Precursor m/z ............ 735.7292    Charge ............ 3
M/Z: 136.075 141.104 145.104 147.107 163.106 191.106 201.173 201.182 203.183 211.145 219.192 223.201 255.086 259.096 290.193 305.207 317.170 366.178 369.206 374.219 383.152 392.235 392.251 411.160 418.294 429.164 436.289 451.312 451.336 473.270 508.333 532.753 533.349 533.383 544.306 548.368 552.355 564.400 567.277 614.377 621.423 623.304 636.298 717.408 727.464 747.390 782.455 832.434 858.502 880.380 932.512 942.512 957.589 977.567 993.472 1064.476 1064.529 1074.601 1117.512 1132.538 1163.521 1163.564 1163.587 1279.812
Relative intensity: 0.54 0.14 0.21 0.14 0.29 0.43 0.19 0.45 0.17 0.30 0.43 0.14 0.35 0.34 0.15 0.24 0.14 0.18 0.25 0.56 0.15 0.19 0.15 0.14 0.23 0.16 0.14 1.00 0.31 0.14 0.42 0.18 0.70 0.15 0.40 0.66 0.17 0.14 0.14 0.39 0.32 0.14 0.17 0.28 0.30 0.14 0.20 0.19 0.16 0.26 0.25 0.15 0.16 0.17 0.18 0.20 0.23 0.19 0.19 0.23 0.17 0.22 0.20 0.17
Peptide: [iTRAQ8plex]-SEDN[Deamidated]EIAVIAMLYK[iTRAQ8plex]
Reliability: fairly confident
Modified residues: an iTRAQ 8-plex tag on the N-terminus, deamidation on N4 and an iTRAQ 8-plex tag on K14; Formula: C84[13C]14H161N21[15N]2O31S; Calculated mass: 2204.1860 Da; Backbone bonds with an ion: 7 of 13; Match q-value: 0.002
Marked peaks: 136.075 = imm. Y, 451.312 = y1, 614.377 = y2, 727.464 = y3, 858.502 = y4, 880.380 = b5, 993.472 = b6, 1163.564 = b8

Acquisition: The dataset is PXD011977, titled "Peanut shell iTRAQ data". Organism of origin: Arachis hypogaea. Experimental condition: run type: fraction series; material: shell; extract: high-pH reversed-phase peptide fraction; itraq channels: mixed treatment conditions. Protein cleavage by trypsin. The instrument was TripleTOF 5600.